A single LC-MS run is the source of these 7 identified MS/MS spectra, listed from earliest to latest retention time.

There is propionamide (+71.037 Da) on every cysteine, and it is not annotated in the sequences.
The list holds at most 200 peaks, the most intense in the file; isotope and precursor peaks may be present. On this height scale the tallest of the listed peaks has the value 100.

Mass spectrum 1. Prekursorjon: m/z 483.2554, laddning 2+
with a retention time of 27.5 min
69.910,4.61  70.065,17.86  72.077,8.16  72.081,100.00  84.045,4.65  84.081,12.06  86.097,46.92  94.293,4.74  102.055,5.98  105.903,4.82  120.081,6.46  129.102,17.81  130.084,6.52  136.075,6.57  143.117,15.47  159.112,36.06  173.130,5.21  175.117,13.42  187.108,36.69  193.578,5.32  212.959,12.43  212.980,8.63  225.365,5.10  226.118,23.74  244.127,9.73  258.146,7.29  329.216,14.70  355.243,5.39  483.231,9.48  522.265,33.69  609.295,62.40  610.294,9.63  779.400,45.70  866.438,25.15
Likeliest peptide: VSGISPSYR (very strong)
Modifications: none
Chemical formula: C42H68N12O14
Monoisotopic mass: 964.4978 Da
Intensity explained: 74%
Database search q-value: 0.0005
Protein match: Transcobalamin-2 (TCN2, Q9XSC9)
Measured neutral mass: 964.496 Da
Annotated peaks: y1 = 175.12; y4 = 522.27; y5 = 609.30; y7 = 779.40; y8 = 866.44; b2 = 187.11; b3 = 244.13; b3-H2O = 226.12; a2 = 159.11; imm P = 70.07; imm V = 72.08; imm L/I = 86.10; imm Y = 136.08; y5 M+1 = 610.29

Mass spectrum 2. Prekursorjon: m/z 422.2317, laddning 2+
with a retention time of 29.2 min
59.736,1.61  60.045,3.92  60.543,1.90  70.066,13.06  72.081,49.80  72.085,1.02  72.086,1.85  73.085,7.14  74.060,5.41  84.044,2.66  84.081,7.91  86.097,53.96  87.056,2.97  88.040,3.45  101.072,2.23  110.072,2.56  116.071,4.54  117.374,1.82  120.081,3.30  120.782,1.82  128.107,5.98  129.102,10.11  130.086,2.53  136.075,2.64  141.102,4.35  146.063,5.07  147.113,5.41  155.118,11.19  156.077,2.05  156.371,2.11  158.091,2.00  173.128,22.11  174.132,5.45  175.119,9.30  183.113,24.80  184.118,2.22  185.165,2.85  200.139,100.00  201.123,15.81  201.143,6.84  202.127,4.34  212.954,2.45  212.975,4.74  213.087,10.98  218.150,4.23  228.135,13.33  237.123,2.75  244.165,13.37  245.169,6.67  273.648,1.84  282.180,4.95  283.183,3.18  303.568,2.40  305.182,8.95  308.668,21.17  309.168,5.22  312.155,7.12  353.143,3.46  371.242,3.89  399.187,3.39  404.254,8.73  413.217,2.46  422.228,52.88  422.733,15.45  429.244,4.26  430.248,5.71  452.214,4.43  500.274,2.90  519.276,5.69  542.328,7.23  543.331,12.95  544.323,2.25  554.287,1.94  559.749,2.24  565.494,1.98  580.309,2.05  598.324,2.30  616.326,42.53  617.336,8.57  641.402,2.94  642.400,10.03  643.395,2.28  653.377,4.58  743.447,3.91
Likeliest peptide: NLPDVSAK (very strong)
Modifications: none
Chemical formula: C36H62N10O13
Monoisotopic mass: 842.4498 Da
Intensity explained: 56%
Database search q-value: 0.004
Protein match: Ketohexokinase (Fructokinase) (KHK, Q0II75)
Measured neutral mass: 842.449 Da
Annotated peaks: y1 = 147.11; y2 = 218.15; y3 = 305.18; y4 = 404.25; y5 = 519.28; y6 = 616.33; y6(2+) = 308.67; b2 = 228.14; y1-H2O = 129.10; y1-NH3 = 130.09; y2-NH3 = 201.12; y6-H2O = 598.32; a1 = 87.06; a2 = 200.14; int(PD) = 213.09; int(PDV) = 312.16; int(PDVS) = 399.19; imm S = 60.05; imm P = 70.07; imm V = 72.08; imm K-NH3 = 84.08; imm L/I = 86.10; imm D = 88.04; imm V M+1 = 73.09; a2 M+1 = 201.14; y2-NH3 M+1 = 202.13; y6(2+) M+1 = 309.17

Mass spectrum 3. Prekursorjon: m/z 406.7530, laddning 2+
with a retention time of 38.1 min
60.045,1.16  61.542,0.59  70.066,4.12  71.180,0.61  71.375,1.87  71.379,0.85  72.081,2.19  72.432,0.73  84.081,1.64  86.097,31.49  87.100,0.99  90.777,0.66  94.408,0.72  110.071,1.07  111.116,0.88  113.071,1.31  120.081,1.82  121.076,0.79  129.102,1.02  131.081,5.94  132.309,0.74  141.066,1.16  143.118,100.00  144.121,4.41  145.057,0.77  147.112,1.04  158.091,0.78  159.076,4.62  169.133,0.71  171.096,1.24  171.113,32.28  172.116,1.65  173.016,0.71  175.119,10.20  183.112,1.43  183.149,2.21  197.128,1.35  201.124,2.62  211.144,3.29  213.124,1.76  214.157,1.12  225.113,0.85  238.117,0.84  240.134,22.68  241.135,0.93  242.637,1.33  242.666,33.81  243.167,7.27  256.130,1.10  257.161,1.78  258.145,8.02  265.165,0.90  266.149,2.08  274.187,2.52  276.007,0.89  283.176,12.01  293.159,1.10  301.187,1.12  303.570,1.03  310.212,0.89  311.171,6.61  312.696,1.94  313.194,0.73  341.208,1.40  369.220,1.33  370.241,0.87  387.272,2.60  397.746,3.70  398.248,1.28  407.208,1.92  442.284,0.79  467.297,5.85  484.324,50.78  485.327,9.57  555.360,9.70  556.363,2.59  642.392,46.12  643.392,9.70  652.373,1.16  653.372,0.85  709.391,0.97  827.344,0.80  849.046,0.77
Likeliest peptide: GLSAPIVR (very strong)
Modifications: none
Chemical formula: C36H65N11O10
Monoisotopic mass: 811.4916 Da
Intensity explained: 89%
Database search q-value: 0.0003
Measured neutral mass: 811.491 Da
Annotated peaks: y1 = 175.12; y2 = 274.19; y3 = 387.27; y4 = 484.32; y4(2+) = 242.67; y5 = 555.36; y6 = 642.39; b2 = 171.11; b3 = 258.15; y1-NH3 = 158.09; y2-NH3 = 257.16; y3-NH3 = 370.24; y4-NH3 = 467.30; y6-H2O(2+) = 312.70; b3-H2O = 240.13; b4-H2O = 311.17; a2 = 143.12; p-H2O(2+) = 397.75; int(SA-CO) = 131.08; int(SA-H2O) = 141.07; int(SA) = 159.08; int(LS-H2O) = 183.11; int(PI-CO) = 183.15; int(LS) = 201.12; int(PI) = 211.14; int(SAP-H2O) = 238.12; int(SAP) = 256.13; int(PIV) = 310.21; imm S = 60.05; imm P = 70.07; imm V = 72.08; imm L/I = 86.10; imm L/I M+1 = 87.10; a2 M+1 = 144.12; b2 M+1 = 172.12; b3-H2O M+1 = 241.14; y4(2+) M+1 = 243.17; p-H2O(2+) M+1 = 398.25; y4 M+1 = 485.33; y5 M+1 = 556.36; y6 M+1 = 643.39

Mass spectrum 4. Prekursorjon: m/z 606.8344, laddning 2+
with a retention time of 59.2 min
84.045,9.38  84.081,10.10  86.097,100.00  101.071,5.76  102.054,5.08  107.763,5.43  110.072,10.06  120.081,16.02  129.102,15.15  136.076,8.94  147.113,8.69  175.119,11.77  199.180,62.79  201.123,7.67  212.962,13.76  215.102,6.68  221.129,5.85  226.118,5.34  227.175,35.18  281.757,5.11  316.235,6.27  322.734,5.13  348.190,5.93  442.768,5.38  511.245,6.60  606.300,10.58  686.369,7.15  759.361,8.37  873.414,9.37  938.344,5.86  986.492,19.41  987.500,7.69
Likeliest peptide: LILNWAEPEK (strong)
Modifications: none
Chemical formula: C57H89N13O16
Monoisotopic mass: 1211.6550 Da
Intensity explained: 65%
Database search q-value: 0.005
Protein match: Immunoglobulin domain-containing protein (A0AAA9RXL8)
Measured neutral mass: 1211.654 Da
Annotated peaks: y1 = 147.11; y6 = 759.36; y7 = 873.41; y8 = 986.49; b2 = 227.18; y1-H2O = 129.10; a2 = 199.18; imm E-H2O = 84.05; imm K-NH3 = 84.08; imm L/I = 86.10; imm E = 102.05; y8 M+1 = 987.50

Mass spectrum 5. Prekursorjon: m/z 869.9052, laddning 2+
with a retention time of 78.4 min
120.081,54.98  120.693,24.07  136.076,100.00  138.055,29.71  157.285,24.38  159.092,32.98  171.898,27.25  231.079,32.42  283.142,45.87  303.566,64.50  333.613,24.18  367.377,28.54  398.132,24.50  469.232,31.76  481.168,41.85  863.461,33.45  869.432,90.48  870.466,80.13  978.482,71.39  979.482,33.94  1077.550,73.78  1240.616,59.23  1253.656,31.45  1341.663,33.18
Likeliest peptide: SYM[+15.9949]TYVDNIDNFLK (strong)
Modifications: oxidation on M3
Chemical formula: C78H115N17O26S
Monoisotopic mass: 1737.7920 Da
Intensity explained: 48%
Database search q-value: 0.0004
Protein match: Sodium/potassium-transporting ATPase subunit beta (ATP1B1, G3MWR4)
Measured neutral mass: 1737.796 Da
Annotated peaks: y7 = 863.46; y8 = 978.48; y9 = 1077.55; y10 = 1240.62; y11 = 1341.66; b3 = 398.13; b4-H2O = 481.17; imm F = 120.08; imm Y = 136.08; y8 M+1 = 979.48

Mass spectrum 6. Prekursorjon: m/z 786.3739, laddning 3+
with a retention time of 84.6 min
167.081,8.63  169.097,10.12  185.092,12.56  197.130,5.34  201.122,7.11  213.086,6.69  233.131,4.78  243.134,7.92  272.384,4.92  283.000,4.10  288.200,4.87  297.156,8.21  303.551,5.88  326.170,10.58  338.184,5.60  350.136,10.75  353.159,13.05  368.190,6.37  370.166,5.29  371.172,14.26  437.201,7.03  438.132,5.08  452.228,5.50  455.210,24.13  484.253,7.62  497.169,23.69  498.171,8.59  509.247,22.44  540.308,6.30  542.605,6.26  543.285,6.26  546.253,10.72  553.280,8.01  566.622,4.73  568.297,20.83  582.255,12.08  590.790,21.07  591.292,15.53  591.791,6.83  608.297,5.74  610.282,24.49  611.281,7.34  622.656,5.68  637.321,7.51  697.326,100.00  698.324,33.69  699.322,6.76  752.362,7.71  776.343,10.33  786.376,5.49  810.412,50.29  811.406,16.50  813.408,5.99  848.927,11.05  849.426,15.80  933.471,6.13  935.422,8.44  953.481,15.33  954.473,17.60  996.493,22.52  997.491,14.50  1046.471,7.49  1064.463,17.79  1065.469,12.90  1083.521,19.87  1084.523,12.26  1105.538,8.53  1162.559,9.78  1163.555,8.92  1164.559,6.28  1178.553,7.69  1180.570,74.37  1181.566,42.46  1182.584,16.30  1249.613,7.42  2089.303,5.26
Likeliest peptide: SDFM[+15.9949]LPDLELPSWLSTGNYR (very strong)
Modifications: oxidation on M4
Chemical formula: C106H157N25O34S
Monoisotopic mass: 2356.1045 Da
Intensity explained: 69%
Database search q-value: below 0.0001
Protein match: Ganglioside GM2 activator (GM2A, E1BI28)
Measured neutral mass: 2356.100 Da
Annotated peaks: y2 = 338.18; y3 = 452.23; y4 = 509.25; y6 = 697.33; y7 = 810.41; y8 = 996.49; y9 = 1083.52; y10 = 1180.57; y10(2+) = 590.79; b3 = 350.14; b4 = 497.17; b8 = 935.42; b9 = 1064.46; y10-H2O = 1162.56; b5-CH4SO = 546.25; p(3+) = 786.38; int(PS-H2O) = 167.08; int(PS) = 185.09; int(LS) = 201.12; int(PD) = 213.09; int(LE) = 243.13; int(LPD) = 326.17; int(PSW-H2O) = 353.16; int(PSW) = 371.17; int(PDLE) = 455.21; int(LPSW) = 484.25; int(PDLEL) = 568.30; b4 M+1 = 498.17; y10(2+) M+1 = 591.29; y10(2+) M+2 = 591.79; y6 M+1 = 698.32; y6 M+2 = 699.32; y8 M+1 = 997.49; b9 M+1 = 1065.47; y9 M+1 = 1084.52; y10-H2O M+1 = 1163.56; y10-H2O M+2 = 1164.56; y10 M+1 = 1181.57

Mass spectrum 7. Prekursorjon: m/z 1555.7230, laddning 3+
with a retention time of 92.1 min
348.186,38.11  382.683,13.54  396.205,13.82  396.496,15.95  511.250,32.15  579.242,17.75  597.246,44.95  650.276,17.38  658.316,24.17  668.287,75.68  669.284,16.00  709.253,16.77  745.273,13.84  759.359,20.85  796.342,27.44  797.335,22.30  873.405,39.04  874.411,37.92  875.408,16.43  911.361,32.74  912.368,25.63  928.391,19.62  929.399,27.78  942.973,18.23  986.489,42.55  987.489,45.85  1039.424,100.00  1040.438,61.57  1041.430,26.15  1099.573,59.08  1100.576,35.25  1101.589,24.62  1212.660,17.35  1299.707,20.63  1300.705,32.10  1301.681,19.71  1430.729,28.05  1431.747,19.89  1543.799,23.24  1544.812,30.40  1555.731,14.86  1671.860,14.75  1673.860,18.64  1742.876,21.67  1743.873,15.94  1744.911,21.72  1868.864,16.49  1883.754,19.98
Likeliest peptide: PEETQAQDQPM[+15.9949]EEEEVETFAFQAEIAQLMSLIINTFYSNK (strong)
Modifications: oxidation on M11
Chemical formula: C204H310N48O73S2
Monoisotopic mass: 4664.1462 Da
Intensity explained: 39%
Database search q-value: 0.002
Measured neutral mass: 4664.147 Da
Annotated peaks: y3 = 348.19; y4 = 511.25; y5 = 658.32; y6 = 759.36; y7 = 873.41; y8 = 986.49; y9 = 1099.57; y10 = 1212.66; y12 = 1430.73; y13 = 1543.80; y14 = 1671.86; y7 M+1 = 874.41; y7 M+2 = 875.41; y8 M+1 = 987.49; y9 M+1 = 1100.58; y9 M+2 = 1101.59; y13 M+1 = 1544.81

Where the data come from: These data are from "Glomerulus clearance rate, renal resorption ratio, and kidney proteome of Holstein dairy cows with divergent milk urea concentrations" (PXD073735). The sample analysed here came from Bos taurus. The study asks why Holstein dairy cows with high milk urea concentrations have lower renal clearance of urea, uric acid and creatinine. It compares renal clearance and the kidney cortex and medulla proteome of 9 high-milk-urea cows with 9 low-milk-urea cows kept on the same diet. Experimental condition: strain: German Holstein; material: kidney cortex and medulla; medium: total mixed ration, 15% crude protein. The sample was digested using trypsin. Which instrument? Q Exactive HF.